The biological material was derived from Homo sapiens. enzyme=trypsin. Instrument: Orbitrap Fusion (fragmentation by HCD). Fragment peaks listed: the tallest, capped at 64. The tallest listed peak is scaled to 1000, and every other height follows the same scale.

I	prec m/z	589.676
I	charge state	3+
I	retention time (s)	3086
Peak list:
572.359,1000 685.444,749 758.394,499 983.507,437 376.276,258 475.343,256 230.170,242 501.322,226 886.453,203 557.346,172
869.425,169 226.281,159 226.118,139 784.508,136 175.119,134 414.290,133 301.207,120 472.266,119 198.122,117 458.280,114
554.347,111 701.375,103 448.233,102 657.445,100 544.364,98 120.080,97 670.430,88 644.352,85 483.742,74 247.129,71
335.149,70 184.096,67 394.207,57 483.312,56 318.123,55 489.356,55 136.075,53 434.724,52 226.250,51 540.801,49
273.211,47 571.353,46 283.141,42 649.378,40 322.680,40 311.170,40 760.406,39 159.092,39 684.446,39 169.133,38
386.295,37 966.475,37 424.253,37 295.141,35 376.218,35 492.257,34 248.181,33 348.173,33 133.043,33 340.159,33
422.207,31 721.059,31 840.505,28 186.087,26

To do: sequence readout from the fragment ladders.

The precursor, m/z 589.676 with charge state 3+, has neutral mass 1766.006 Da.

y ladder, starting at 19.018 for water plus a proton, read from the C-terminus:
y1 175.119: +156.101 = R
y2 335.149: +160.030 = C(+57.02)
y3 448.233: +113.084 = L/I
y5 644.352: +196.119 = a gap that may be P + V (this step gives no order)
y6 701.375: +57.023 = G
y7 758.394: +57.019 = G
y8 886.453: +128.059 = Q
y9 983.507: +97.054 = P
Going from the last y ion to the whole peptide (MH+): 783.51 = unidentified residues

b series read N-terminus first; origin at a proton (1.007):
b1 301.207: +300.200 = A with the terminal +229.16
b2 414.290: +113.083 = L/I
b3 501.322: +87.032 = S
b4 572.359: +71.037 = A
b5 685.444: +113.085 = L/I
b6 784.508: +99.064 = V

From these steps alone: (tmt)-ALSALVPQGG<196.119>LC(cam)R. L is written for L/I.

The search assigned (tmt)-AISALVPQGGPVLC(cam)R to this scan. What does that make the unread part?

196.119 Da is PV, whose residues add up to 196.121.
Peptide mass: 1766.008 Da (calculated).

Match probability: 99%
Peak assignments: b4 at 572.359, b5 at 685.444, y7 at 758.394, y9 at 983.507, cleaved tag at 230.170, b3 at 501.322, y8 at 886.453, y8-NH3 at 869.425, internal PQ at 226.118, b6 at 784.508, y1 at 175.119, b2 at 414.290, b1 at 301.207, internal PQ-CO at 198.122, b4-H2O at 554.347, y6 at 701.375, y3 at 448.233, a5 at 657.445, a4 at 544.364, y5 at 644.352, y9-NH3++ at 483.742, y2 at 335.149, b3-H2O at 483.312, y2-NH3 at 318.123, a1 at 273.211, internal PQG at 283.141, y5++ at 322.680, internal GGPV at 311.170, a2 at 386.295, y9-NH3 at 966.475, y9++ at 492.257, immonium C(cam) at 133.043, internal PQGG at 340.159, internal QG at 186.087